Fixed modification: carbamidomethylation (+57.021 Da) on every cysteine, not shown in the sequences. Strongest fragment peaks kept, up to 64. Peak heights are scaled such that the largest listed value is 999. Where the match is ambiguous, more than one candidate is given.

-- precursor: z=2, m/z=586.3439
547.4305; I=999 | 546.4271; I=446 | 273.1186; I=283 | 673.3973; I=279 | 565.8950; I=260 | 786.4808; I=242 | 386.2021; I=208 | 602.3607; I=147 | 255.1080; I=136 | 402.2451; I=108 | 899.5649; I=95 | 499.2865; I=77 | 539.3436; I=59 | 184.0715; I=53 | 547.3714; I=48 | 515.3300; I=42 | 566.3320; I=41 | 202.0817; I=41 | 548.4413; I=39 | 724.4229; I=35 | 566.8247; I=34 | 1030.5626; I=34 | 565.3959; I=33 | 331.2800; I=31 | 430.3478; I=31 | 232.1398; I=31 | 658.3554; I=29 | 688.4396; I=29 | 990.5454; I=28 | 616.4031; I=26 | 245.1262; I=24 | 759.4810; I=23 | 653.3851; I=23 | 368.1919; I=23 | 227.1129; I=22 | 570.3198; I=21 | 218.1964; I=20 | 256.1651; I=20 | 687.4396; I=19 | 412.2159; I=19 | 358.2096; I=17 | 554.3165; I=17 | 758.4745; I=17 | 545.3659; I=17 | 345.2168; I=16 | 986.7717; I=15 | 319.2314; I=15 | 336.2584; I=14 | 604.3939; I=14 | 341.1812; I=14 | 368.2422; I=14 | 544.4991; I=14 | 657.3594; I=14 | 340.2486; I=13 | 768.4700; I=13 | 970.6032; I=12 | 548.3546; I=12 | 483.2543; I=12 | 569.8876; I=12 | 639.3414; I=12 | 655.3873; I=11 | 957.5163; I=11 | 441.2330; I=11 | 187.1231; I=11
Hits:
1. [Carbamyl]-GTALLASLGLGR (very strong, 99%)
Modifications: carbamylation on the N-terminus | Chemical formula: C50H90N16O16 | Monoisotopic mass: 1170.6721 Da | Mass error: +1.0 ppm | Backbone bonds with an ion: 8 of 11 | Protein: Mitogen-activated protein kinase kinase kinase 11 (MAP3K11, Q16584) | Protein positions: 648-659 | Residues whose order the peaks leave open: G1-T2, G9-L10, G11-R12
Peak identities: 184.0715: b2-H2O, 202.0817: b2, 232.1398: y2, 245.1262: a3, 255.1080: b3-H2O, 273.1186: b3, 358.2096: a4, 368.1919: b4-H2O, 386.2021: b4, 402.2451: y4, 499.2865: b5, 515.3300: y5, 570.3198: b6, 602.3607: y6, 639.3414: b7-H2O, 655.3873: y7-H2O, 657.3594: b7, 673.3973: y7, 768.4700: y8-H2O, 786.4808: y8, 899.5649: y9, 970.6032: y10

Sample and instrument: Sample origin: Homo sapiens. Sample details: strain: BT-474; material: cultured breast cancer cells; extract: full proteome, hydrophilic strong anion exchange fractionation; fraction: 2. Protein cleavage by trypsin. Fragmentation = HCD.